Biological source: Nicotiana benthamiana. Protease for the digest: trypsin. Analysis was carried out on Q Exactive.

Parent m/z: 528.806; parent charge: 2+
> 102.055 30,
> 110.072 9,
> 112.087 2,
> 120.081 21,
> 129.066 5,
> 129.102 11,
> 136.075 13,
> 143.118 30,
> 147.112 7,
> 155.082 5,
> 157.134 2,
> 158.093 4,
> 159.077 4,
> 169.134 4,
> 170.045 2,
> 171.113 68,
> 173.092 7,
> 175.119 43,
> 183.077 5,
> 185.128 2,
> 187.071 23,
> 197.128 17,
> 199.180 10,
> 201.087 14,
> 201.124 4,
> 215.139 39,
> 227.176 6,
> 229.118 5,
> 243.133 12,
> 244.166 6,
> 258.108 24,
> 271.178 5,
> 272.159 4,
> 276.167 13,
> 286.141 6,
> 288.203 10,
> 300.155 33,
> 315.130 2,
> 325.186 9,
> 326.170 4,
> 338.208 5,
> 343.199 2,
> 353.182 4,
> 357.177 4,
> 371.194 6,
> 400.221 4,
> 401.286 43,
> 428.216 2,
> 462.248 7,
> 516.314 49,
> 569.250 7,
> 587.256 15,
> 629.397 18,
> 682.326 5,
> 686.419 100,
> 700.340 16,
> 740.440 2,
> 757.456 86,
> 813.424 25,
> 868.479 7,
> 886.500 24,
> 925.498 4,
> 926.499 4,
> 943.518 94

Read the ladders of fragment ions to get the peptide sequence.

In neutral form, the 2+ precursor at m/z 528.806 has a mass of 1055.597 Da.

The y series is read from the C-terminus and starts from water plus a proton (19.018):
y1 175.119: +156.101 = R
y2 288.203: +113.084 = L/I
y3 401.286: +113.083 = L/I
y4 516.314: +115.028 = D
y5 629.397: +113.083 = L/I
y6 686.419: +57.022 = G
y7 757.456: +71.037 = A
y8 886.500: +129.044 = E
y9 943.518: +57.018 = G
Step from the final y ion to the whole peptide (MH+): 113.09 = L/I

b series (read from the N-terminus; start 1.007, a proton):
b2 171.113: +170.106 = a gap consistent with A + V, or G + L/I
b3 300.155: +129.042 = E
b4 371.194: +71.039 = A
b5 428.216: +57.022 = G

Peptide match LGEAGLDLLR; calc. mass 1055.598 Da. These steps cannot tell L from I.

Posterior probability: 99%
Fragment annotation: 102.055 [immonium E] | 112.087 [immonium R-NH3] | 129.066 [internal-AG] | 143.118 [a2] | 158.093 [y1-NH3] | 159.077 [internal-GE-CO] | 171.113 [b2] | 173.092 [internal-EA-CO] | 175.119 [y1] | 183.077 [internal-EA-H2O] | 187.071 [internal-GE] | 199.180 [internal-LL-CO] | 201.087 [internal-EA] | 201.124 [internal-LD-CO] | 227.176 [internal-LL] | 229.118 [internal-LD] | 258.108 [internal-GEA] | 271.178 [y2-NH3] | 272.159 [a3] | 286.141 [internal-GLD] | 288.203 [y2] | 300.155 [b3] | 315.130 [internal-GEAG] | 343.199 [a4] | 353.182 [b4-H2O] | 357.177 [internal-AGLD] | 371.194 [b4] | 400.221 [a5] | 401.286 [y3] | 428.216 [b5] | 516.314 [y4] | 629.397 [y5] | 686.419 [y6] | 757.456 [y7] | 886.500 [y8] | 926.499 [y9-NH3] | 943.518 [y9]